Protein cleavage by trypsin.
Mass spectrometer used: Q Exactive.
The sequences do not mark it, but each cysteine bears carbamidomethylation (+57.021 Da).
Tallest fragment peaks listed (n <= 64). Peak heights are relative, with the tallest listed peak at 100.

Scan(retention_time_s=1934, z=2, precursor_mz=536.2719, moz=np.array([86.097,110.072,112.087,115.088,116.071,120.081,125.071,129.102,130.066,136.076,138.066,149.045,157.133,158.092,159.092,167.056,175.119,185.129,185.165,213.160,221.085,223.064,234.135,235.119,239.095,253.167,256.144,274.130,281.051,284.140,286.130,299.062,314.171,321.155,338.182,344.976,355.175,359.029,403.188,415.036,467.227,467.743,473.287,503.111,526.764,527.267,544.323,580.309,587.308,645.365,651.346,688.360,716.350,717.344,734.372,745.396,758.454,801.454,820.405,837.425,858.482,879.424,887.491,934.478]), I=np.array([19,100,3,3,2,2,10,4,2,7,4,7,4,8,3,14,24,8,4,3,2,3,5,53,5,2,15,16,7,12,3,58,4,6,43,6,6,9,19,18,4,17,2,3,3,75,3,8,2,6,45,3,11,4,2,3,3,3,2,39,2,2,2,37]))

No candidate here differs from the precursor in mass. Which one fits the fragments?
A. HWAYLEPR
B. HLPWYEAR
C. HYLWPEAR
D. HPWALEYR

Candidate D. Matching b and y ions: 3 for A, 3 for B, 3 for C and 9 for D.

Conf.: secure, 99%
Assignments: 86.097 -> Imm-L/I | 110.072 -> Imm-H | 112.087 -> Imm-R-NH3 | 136.076 -> Imm-Y | 157.133 -> internal AL-CO | 158.092 -> y1-NH3 | 159.092 -> Imm-W | 175.119 -> y1 | 185.129 -> internal AL | 235.119 -> b2 | 256.144 -> internal PW-CO | 284.140 -> internal PW | 314.171 -> internal ALE | 321.155 -> y2-NH3 | 338.182 -> y2 | 355.175 -> internal PWA | 403.188 -> b3-H2O | 467.227 -> y3 | 467.743 -> y7 2+ | 527.267 -> parent-H2O 2+ | 580.309 -> y4 | 587.308 -> b5-H2O | 651.346 -> y5 | 716.350 -> b6-H2O | 820.405 -> y6-NH3 | 837.425 -> y6 | 934.478 -> y7